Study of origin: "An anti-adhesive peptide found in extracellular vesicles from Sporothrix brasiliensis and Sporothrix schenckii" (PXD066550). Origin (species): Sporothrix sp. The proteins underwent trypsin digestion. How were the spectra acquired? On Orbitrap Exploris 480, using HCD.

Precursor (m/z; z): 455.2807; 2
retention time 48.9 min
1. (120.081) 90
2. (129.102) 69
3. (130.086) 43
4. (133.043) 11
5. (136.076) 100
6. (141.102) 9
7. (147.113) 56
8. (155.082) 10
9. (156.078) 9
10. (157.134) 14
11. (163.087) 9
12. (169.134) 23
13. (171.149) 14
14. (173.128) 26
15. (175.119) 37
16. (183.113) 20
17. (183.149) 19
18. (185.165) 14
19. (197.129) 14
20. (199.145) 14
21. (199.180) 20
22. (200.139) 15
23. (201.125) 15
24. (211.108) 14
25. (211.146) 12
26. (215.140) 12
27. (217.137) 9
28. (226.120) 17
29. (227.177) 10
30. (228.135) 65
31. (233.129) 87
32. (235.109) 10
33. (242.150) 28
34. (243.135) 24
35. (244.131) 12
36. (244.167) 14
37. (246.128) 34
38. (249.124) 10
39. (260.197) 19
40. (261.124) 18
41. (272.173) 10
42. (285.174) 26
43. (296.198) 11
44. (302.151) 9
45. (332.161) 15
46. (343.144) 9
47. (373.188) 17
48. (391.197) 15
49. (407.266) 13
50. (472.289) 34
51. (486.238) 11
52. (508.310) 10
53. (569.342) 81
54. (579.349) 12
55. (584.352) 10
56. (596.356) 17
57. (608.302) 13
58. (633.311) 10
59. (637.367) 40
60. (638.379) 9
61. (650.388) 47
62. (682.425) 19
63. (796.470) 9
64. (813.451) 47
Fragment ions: y1 +R = 175.119; y4 +PVT = 472.289; y5 +P = 569.342; y5++ = 285.174; y6 +L = 682.425; y7 +N = 796.470; b2 +LN = 228.135; b2-NH3 = 211.108; a2 = 200.139
Matches:
1. LNLPPVTR, 0.98
Modifications: none; Precursor mass error: +2.7 ppm; Bond coverage: 5 of 7; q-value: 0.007; Residues the ladder does not order: P5-T7